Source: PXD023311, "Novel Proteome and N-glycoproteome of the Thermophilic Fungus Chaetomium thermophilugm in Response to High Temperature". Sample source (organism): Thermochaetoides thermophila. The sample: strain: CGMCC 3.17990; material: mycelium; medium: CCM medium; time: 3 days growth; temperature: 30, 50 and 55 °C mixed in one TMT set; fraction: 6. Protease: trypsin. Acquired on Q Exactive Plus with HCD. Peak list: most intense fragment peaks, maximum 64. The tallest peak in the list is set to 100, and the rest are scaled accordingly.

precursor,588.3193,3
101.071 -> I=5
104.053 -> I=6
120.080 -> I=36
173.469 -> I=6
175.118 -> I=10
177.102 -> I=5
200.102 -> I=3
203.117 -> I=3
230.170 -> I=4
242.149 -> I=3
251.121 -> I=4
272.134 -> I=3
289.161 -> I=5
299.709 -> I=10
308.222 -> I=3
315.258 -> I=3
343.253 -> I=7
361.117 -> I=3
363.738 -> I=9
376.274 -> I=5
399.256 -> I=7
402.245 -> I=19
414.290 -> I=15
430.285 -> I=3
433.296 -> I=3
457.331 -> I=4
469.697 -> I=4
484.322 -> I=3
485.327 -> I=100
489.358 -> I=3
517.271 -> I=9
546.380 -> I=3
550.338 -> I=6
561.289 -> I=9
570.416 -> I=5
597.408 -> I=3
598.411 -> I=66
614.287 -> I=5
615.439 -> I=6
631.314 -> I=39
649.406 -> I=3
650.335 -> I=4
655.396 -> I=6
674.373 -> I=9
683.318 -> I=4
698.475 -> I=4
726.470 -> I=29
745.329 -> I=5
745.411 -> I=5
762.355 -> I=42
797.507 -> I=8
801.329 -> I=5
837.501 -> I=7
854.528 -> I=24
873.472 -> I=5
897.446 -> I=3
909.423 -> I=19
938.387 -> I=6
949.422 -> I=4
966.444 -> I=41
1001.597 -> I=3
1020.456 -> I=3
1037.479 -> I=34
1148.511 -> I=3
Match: (+229.16)-IAALQAGFMNDLNR - very high
Mods: a TMT 6/10/11-plex tag on the N-terminus; Molecular formula: C74[13C]4H128N21[15N]O22S; Calculated mass: 1761.9399 Da; Precursor error: -2.2 ppm; Backbone bonds with an ion: 13 of 13; Species: Chaetomium thermophilum
Assigned peaks:
101.071 -> I=5 imm. Q
104.053 -> I=6 imm. M
120.080 -> I=36 imm. F
173.469 -> I=6 unassigned
175.118 -> I=10 y1
177.102 -> I=5 unassigned
200.102 -> I=3 internal QA
203.117 -> I=3 unassigned
230.170 -> I=4 intact tag
242.149 -> I=3 internal LQ
251.121 -> I=4 unassigned
272.134 -> I=3 y2-NH3
289.161 -> I=5 y2
299.709 -> I=10 unassigned
308.222 -> I=3 unassigned
315.258 -> I=3 a1
343.253 -> I=7 b1
361.117 -> I=3 internal MND
363.738 -> I=9 unassigned
376.274 -> I=5 unassigned
399.256 -> I=7 unassigned
402.245 -> I=19 y3
414.290 -> I=15 b2
430.285 -> I=3 unassigned
433.296 -> I=3 unassigned
457.331 -> I=4 a3
469.697 -> I=4 unassigned
484.322 -> I=3 unassigned
485.327 -> I=100 b3
489.358 -> I=3 unassigned
517.271 -> I=9 y4
546.380 -> I=3 unassigned
550.338 -> I=6 unassigned
561.289 -> I=9 unassigned
570.416 -> I=5 a4
597.408 -> I=3 unassigned
598.411 -> I=66 b4
614.287 -> I=5 y5-NH3
615.439 -> I=6 unassigned
631.314 -> I=39 y5
649.406 -> I=3 unassigned
650.335 -> I=4 unassigned
655.396 -> I=6 unassigned
674.373 -> I=9 unassigned
683.318 -> I=4 unassigned
698.475 -> I=4 a5
726.470 -> I=29 b5
745.329 -> I=5 y6-NH3
745.411 -> I=5 unassigned
762.355 -> I=42 y6
797.507 -> I=8 b6
801.329 -> I=5 unassigned
837.501 -> I=7 b7-NH3
854.528 -> I=24 b7
873.472 -> I=5 unassigned
897.446 -> I=3 unassigned
909.423 -> I=19 y7
938.387 -> I=6 unassigned
949.422 -> I=4 y8-NH3
966.444 -> I=41 y8
1001.597 -> I=3 b8
1020.456 -> I=3 y9-NH3
1037.479 -> I=34 y9
1148.511 -> I=3 y10-NH3